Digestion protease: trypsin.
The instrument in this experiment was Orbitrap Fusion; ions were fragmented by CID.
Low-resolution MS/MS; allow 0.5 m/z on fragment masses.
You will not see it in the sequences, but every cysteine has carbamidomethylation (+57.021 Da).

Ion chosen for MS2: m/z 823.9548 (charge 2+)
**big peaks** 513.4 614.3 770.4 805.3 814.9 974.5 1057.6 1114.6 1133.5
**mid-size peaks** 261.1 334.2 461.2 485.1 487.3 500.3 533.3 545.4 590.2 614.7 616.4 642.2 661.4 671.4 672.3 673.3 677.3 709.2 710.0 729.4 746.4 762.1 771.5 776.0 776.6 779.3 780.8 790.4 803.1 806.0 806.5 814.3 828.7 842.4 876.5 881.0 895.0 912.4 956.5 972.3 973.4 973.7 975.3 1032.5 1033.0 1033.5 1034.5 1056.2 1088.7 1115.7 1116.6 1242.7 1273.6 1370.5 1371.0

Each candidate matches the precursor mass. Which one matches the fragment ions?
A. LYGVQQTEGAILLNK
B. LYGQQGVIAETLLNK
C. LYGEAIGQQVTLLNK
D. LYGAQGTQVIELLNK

Option D. The number of matched b and y ions is 7 for A, 9 for B, 6 for C and 14 for D.

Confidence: near certain, 99%
Interpreted peaks: y2 (261.1), y4 (487.3), y5 (616.4), y6 (729.4), y8 (956.5), y9 (1057.6), y10 (1114.6), y11 (1242.7), b3 (334.2), b5 (533.3), b6 (590.2), b12 (1273.6), b7-18 (673.3), parent-18^2+ (814.9), y10 13C (1115.7)